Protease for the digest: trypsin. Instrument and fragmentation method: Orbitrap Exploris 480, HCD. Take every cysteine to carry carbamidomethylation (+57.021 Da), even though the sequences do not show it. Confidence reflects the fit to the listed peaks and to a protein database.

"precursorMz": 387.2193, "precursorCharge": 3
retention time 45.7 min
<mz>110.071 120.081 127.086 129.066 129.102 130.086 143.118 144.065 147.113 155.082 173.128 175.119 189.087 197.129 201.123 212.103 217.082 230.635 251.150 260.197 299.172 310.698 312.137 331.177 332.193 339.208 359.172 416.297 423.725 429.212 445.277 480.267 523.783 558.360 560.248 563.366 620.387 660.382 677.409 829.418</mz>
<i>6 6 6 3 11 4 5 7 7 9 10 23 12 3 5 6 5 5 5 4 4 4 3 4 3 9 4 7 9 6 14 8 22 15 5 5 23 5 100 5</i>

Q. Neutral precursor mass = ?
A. 1158.636 Da, i.e. (m/z − 1.00728) × 3.

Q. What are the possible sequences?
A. ISITAVDRER - 99%

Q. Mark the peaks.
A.
| m/z | ion |
|---|---|
| 173.128 | a(2) |
| 175.119 | y(1) |
| 201.123 | b(2) |
| 230.635 | y(3)^2 |
| 423.725 | y(7)^2 |
| 480.267 | y(8)^2 |
| 523.783 | y(9)^2 |
| 829.418 | y(7)-NH3 |

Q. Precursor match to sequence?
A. +0.3 ppm, based on a calculated m/z of 387.2192.

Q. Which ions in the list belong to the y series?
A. y1, y3, y7, y8 and y9.